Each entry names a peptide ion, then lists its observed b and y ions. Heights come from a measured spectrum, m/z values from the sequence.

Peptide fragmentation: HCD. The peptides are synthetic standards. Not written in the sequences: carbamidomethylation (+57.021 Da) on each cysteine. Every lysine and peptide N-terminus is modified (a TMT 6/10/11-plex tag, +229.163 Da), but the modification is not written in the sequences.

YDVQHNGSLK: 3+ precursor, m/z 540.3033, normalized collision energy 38
376.276	44% [y1]
393.234	7% [b1]
436.727	16% [b5^2]
442.761	12% [y6^2]
489.360	23% [y2]
493.748	15% [b6^2]
508.260	74% [b2]
522.259	8% [b7^2]
576.392	18% [y3]
607.329	47% [b3]
633.413	65% [y4]
735.387	100% [b4]
747.456	40% [y5]
872.446	2% [b5]
884.515	6% [y6]

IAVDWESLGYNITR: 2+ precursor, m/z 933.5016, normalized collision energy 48
175.119	58% [y1]
276.167	14% [y2]
343.254	100% [b1]
389.251	10% [y3]
414.291	77% [b2]
503.294	5% [y4]
513.360	21% [b3]
628.387	85% [b4]
666.357	3% [y5]
723.378	7% [y6]
814.466	14% [b5]
836.462	4% [y7]
923.495	11% [y8]
943.509	13% [b6]
1030.541	8% [b7]
1200.646	3% [b9]
1238.616	11% [y10]

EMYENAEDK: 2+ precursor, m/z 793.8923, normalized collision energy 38
359.213	57% [b1]
376.276	100% [y1]
490.253	41% [b2]
491.303	20% [y2]
620.345	10% [y3]
653.317	26% [b3]
691.382	16% [y4]
782.359	22% [b4]
805.425	16% [y5]
896.402	18% [b5]
934.468	11% [y6]
967.439	14% [b6]
1096.482	10% [b7]
1097.531	12% [y7]
1211.509	21% [b8]
1228.572	9% [y8]